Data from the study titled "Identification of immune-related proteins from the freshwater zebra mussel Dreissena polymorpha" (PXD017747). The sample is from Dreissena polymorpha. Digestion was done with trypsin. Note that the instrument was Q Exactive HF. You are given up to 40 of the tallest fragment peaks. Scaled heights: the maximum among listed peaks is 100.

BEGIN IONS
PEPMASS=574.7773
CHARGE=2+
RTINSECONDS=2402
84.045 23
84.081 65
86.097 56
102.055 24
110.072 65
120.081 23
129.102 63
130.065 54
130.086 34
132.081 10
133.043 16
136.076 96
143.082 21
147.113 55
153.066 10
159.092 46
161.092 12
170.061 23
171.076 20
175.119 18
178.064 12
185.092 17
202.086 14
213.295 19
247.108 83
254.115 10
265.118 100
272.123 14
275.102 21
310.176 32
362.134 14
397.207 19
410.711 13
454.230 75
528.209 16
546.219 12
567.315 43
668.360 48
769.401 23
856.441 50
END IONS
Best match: EYSTTLGSYK
Conf.: 0.99
Modified residues: none | Calculated monoisotopic mass: 1147.5397 Da | Precursor mass error: +0.3 ppm | Bond coverage: 8 of 9 | Protein match: Uncharacterized protein (DPMN_012308, A0A9D4N5A3) | Organism: Dreissena polymorpha | Precursor neutral mass: 1147.540 Da | Residues the ladder does not order: E1-Y2
Identified fragments:
  84.045 E-H2O immonium
  84.081 K-NH3 immonium
  86.097 L/I immonium
  102.055 a1
  129.102 y1-H2O
  130.086 y1-NH3
  136.076 Y immonium
  147.113 y1
  265.118 a2
  275.102 b2-H2O
  310.176 y2
  362.134 b3-H2O
  397.207 y3
  454.230 y4
  567.315 y5
  668.360 y6
  769.401 y7
  856.441 y8